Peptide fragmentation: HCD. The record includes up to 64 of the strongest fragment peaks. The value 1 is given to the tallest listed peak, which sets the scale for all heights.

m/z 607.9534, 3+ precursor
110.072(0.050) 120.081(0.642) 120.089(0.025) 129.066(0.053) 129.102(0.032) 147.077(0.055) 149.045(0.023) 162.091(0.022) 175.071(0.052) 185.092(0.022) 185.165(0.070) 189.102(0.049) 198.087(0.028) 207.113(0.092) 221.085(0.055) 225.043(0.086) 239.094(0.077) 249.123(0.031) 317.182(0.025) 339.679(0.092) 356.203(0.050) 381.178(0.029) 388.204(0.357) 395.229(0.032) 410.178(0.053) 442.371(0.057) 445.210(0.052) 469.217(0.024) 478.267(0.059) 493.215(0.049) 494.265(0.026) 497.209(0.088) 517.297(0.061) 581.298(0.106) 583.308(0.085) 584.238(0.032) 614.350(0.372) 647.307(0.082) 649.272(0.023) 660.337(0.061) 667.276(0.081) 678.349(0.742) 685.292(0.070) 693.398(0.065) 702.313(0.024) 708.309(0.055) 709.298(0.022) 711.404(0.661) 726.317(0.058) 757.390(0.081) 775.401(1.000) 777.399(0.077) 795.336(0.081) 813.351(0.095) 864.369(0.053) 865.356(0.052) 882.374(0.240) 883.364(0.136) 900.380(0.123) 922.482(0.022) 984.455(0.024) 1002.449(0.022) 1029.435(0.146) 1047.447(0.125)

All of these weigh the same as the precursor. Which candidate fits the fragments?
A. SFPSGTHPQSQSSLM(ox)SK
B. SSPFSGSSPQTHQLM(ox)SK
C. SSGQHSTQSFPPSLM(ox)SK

C, that is, SSGQHSTQSFPPSLM(ox)SK.

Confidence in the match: 99%
Assigned peaks:
mz,ion
110.072,H immonium
120.081,F immonium
129.102,y1-18
147.077,a2
175.071,b2
185.092,int PS
317.182,y3-64
339.679,y6^2+
356.203,y7-64^2+
381.178,y3
388.204,y7^2+
395.229,int PPSL
410.178,int SGQH
445.210,int PSLM(ox)
469.217,a5
494.265,y4
497.209,b5
517.297,y5-64
581.298,y5
584.238,b6
614.350,y6-64
660.337,y6-18
667.276,b7-18
678.349,y6
685.292,b7
711.404,y7-64
757.390,y7-18
775.401,y7
795.336,b8-18
813.351,b8
882.374,b9-18
883.364,b9-17
900.380,b9
922.482,y8
1029.435,b10-18
1047.447,b10